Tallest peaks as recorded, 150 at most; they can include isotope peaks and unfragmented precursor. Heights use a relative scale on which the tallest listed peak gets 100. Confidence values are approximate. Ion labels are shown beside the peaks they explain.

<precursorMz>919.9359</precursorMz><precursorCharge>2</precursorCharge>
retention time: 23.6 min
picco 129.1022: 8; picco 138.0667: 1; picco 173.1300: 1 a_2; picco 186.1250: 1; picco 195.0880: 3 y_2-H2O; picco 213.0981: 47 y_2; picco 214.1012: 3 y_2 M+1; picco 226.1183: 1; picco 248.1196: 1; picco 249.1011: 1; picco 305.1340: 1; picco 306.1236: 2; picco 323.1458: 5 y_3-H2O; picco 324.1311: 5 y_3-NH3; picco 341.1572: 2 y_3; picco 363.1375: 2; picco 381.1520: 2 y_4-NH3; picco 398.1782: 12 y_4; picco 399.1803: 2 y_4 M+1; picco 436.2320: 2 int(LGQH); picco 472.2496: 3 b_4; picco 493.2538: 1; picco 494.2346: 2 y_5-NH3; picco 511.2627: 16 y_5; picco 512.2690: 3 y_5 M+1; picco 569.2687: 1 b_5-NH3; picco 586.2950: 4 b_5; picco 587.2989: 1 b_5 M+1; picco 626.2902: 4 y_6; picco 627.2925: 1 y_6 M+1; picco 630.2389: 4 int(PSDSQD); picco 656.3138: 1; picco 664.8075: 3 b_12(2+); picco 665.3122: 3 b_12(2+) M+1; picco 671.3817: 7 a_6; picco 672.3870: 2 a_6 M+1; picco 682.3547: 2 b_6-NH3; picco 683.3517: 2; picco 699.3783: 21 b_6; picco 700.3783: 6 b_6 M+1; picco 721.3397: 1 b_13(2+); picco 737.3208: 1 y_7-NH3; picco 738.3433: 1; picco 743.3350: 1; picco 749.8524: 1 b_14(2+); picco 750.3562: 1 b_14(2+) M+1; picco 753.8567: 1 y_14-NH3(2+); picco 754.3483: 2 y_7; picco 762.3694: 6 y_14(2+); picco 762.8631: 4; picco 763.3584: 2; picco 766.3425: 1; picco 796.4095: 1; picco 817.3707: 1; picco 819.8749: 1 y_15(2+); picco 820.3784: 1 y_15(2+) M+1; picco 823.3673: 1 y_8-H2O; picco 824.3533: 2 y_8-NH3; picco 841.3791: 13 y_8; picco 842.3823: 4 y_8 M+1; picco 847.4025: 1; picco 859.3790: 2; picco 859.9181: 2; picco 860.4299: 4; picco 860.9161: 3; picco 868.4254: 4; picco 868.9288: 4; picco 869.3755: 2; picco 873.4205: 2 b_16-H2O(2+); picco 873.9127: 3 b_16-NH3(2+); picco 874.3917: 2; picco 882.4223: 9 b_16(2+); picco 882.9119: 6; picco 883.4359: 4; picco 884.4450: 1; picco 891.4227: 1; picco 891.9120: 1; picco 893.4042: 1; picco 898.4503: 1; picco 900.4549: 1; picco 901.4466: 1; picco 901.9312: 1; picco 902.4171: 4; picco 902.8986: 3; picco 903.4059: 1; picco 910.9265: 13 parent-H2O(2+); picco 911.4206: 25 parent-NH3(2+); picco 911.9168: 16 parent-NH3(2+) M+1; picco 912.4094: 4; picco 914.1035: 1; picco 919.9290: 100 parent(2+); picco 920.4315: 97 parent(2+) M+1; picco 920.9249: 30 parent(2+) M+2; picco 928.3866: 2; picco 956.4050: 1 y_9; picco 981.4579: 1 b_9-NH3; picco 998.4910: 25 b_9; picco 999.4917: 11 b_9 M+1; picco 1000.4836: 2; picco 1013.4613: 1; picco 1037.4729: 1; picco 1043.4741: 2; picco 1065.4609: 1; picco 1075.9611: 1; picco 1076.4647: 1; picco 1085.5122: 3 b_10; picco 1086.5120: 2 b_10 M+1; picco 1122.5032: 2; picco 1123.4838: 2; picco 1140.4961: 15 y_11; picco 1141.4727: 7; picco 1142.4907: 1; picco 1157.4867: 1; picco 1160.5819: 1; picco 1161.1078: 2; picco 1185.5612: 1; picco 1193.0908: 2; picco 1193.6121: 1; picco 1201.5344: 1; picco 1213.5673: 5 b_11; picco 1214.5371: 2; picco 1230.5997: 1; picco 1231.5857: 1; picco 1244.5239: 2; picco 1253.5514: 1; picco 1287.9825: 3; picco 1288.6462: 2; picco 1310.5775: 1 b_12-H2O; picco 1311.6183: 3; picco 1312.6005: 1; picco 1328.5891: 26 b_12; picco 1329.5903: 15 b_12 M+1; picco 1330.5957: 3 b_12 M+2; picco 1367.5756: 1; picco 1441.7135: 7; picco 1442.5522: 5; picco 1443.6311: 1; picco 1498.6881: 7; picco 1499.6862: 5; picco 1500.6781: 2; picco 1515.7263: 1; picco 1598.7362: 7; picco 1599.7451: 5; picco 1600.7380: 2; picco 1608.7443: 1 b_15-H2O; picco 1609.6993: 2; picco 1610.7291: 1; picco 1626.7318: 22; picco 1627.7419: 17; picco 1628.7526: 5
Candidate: SLDRNLPSDSQDLGQHG (confidence 0.99)
Formula: C74H119N25O30 | Monoisotopic mass: 1837.8555 Da | Mass error: +1.0 ppm | Protein's organism: Homo sapiens | Precursor neutral mass: 1837.857 Da | Stretches of unproven order: S1-L2, P7-S8

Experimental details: The sample was sourced from Homo sapiens. Healthy donors gave serum before a meal and 3, 5, 7 and 9 h after a meal to follow how microbiota-derived (non-human) peptides in the bloodstream change over time after food intake. Serum peptidomes were searched against a combined human and human-microbiota protein database. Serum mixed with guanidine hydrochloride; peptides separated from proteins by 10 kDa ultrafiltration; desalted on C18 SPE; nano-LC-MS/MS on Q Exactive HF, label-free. Recorded for this sample: material: blood serum; clinical group: healthy; extract: endogenous peptides (below 10 kDa ultrafiltrate, C18 desalted). Keep in mind that nobody digested this sample with a protease before measuring it. MS instrument: Q Exactive HF.